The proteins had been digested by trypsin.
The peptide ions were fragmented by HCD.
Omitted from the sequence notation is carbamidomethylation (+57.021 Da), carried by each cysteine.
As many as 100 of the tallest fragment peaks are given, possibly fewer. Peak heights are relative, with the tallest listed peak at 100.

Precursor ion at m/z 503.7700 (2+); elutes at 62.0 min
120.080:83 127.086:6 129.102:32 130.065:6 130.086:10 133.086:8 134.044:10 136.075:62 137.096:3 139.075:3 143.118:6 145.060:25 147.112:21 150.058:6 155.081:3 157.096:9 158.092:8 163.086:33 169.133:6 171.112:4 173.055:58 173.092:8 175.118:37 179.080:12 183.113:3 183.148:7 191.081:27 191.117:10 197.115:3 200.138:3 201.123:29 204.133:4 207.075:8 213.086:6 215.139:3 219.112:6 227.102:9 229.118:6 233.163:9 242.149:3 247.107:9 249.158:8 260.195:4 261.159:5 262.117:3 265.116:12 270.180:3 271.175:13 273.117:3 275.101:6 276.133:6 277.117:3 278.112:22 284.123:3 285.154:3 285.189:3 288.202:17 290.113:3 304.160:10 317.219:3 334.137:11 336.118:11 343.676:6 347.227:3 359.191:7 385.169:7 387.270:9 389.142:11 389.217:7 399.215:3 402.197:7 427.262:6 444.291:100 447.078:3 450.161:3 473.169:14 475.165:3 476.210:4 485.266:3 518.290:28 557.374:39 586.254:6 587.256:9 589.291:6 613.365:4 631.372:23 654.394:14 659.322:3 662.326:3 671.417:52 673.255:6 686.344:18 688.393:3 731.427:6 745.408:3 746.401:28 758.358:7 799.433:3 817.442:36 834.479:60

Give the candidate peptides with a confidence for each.
[+43.0058]-EYNIGVLR
ID confidence: fairly confident

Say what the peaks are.
- internal-GV-CO, 129.102
- imm(Y), 136.075
- internal-IG-CO, 143.118
- a1, 145.060
- internal-GV, 157.096
- y1-NH3, 158.092
- internal-IG, 171.112
- b1, 173.055
- y1, 175.118
- internal-IGV, 270.180
- y2-NH3, 271.175
- internal-YN, 278.112
- internal-NIG, 285.154
- y2, 288.202
- b2, 336.118
- y3, 387.270
- y4-NH3, 427.262
- y4, 444.291
- b3, 450.161
- y5, 557.374
- y6-NH3, 654.394
- y6, 671.417
- y7, 834.479

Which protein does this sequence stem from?
Ubiquitin carboxyl-terminal hydrolase 9X (USP9X, Q93008), residues 1638 to 1645 (other genes whose proteins hold it: 1).

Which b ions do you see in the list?
b1, b2 and b3.

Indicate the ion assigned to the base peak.
The peak at m/z 444.291 is assigned to y4, which represents the last 4 residues (GVLR), charge 1+.

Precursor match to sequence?
Theoretical m/z 503.7694; mass error +1.1 ppm.